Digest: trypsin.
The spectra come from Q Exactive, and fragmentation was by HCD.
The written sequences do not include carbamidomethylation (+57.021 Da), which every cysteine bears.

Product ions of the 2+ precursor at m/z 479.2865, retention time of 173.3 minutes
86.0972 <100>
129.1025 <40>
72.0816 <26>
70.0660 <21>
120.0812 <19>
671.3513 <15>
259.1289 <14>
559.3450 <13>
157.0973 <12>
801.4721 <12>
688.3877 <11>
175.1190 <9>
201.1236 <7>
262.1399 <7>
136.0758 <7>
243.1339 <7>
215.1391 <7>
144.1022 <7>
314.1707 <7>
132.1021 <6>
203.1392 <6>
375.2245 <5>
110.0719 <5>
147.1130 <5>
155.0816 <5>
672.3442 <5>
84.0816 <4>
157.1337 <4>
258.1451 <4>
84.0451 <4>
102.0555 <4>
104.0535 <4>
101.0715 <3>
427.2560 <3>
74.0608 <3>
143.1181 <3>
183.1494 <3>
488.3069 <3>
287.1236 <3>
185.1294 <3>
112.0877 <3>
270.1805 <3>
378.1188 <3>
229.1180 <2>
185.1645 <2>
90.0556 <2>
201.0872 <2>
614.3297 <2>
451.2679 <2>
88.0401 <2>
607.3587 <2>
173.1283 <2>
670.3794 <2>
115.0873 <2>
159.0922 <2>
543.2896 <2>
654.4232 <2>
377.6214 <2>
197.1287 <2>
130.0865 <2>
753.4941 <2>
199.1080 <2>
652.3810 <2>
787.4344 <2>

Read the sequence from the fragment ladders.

The precursor has m/z 479.2865 and charge 2+, which gives a neutral mass of 956.558 Da.

y series, C-terminal end first, starting from the mass of water plus a proton (19.018):
y1 147.1130: +128.0952 = K
y2 262.1399: +115.0269 = D
y3 375.2245: +113.0846 = L/I
y4 488.3069: +113.0824 = L/I
y5 559.3450: +71.0381 = A
y6 688.3877: +129.0427 = E
y7 801.4721: +113.0844 = L/I
Beyond the last y ion, up to the whole peptide (MH+): 156.09 = possibly R, or G + V

b ions: N-terminus first, starting mass one proton (1.007):
b? 157.0973: +156.0900 = possibly R, or G + V
b? 270.1805: +113.0832 = L/I

These singly charged ions give only part of the sequence: <gap 156.0900>LEALLDK. Each L may be isoleucine.

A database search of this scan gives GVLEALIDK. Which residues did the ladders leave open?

156.0900: GV, 156.090 by calculation
Calculated mass 956.554 Da; observed 956.558 Da.

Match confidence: firm
Fragment assignments:
* 72.0816 = V immonium
* 84.0451 = E-H2O immonium
* 84.0816 = K-NH3 immonium
* 86.0972 = L/I immonium
* 88.0401 = D immonium
* 102.0555 = E immonium
* 129.1025 = a2
* 130.0865 = y1-NH3
* 147.1130 = y1
* 157.0973 = b2
* 157.1337 = int. AL-CO
* 185.1294 = int. AL
* 201.0872 = int. EA
* 201.1236 = int. ID-CO
* 215.1391 = int. LE-CO
* 229.1180 = int. ID
* 243.1339 = int. LE
* 262.1399 = y2
* 270.1805 = b3
* 314.1707 = int. LEA
* 375.2245 = y3
* 427.2560 = int. LEAL
* 488.3069 = y4
* 559.3450 = y5
* 670.3794 = y6-H2O
* 688.3877 = y6
* 801.4721 = y7